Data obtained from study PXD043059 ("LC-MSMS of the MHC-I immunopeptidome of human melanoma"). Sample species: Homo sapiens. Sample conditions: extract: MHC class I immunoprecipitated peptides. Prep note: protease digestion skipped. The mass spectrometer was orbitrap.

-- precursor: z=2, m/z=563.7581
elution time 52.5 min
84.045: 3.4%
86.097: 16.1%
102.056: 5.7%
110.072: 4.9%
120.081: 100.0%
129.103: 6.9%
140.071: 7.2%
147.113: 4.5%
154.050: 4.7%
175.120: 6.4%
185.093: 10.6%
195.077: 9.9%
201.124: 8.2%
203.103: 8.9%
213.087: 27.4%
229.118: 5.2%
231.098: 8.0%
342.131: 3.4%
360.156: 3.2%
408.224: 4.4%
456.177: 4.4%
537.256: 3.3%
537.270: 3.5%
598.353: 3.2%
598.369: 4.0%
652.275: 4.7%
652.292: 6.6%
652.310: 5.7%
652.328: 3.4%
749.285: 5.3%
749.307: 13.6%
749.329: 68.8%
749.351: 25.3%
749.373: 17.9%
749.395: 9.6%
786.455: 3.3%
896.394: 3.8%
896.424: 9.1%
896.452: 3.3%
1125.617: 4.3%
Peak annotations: 147.113 y1 +K | 408.224 y3 +NF | 537.270 y4 +E | 652.292 y5 +D | 749.351 y6 +P | 896.424 y7 +F | 231.098 b2 +ET | 129.103 y1-H2O | 213.087 b2-H2O | 360.156 b3-H2O | 102.056 a1 | 203.103 a2 | 342.131 internal-PDE | 456.177 internal-PDEN | 84.045 imm. E-H2O | 120.081 imm. F
Candidate: ETFPDENFK (prob. 99%)
PTMs: none
Mass error: +3.4 ppm
Explained intensity: 50%
Backbone bonds with an ion: 6 of 8
From protein: Peptidyl-prolyl cis-trans isomerase C (PPIC, P45877)
Position in protein: 115-123
Protein's organism: Homo sapiens